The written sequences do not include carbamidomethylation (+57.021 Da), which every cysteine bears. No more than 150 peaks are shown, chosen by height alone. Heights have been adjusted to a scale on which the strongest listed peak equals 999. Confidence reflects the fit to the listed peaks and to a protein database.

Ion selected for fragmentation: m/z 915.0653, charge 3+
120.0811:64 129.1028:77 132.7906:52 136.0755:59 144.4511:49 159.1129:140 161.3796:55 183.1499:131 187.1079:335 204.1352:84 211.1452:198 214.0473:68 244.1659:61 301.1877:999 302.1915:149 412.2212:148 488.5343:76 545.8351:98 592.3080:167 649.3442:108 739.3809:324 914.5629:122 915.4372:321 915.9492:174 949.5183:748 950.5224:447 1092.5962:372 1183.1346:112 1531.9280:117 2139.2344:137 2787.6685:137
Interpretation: SVVDMDLDDTDDGDDNAPLFYQPGK isolated at M+1
Estimated confidence: 0.90
Modifications: none
Molecular formula: C116H172N28O47S
Calculated mass: 2741.1650 Da
Protein: E3 ubiquitin-protein ligase UBR5 (UBR5, O95071)
Species: Homo sapiens
Annotated peaks: 120.08: imm(F), 129.10: y1-H2O+, 136.08: imm(Y), 159.11: a2+, 183.15: int. PL-CO, 187.11: b2+, 204.14: y2+, 211.15: int. PL, 301.19: y3+, 302.19: y3+ iso1, 412.22: y4-NH3+, 592.31: y5+, 739.38: y6+, 949.52: y8+, 950.52: y8+ iso1

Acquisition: Sample source (organism): Homo sapiens. Proteins were subjected to digestion with trypsin. Fragmentation mode: HCD.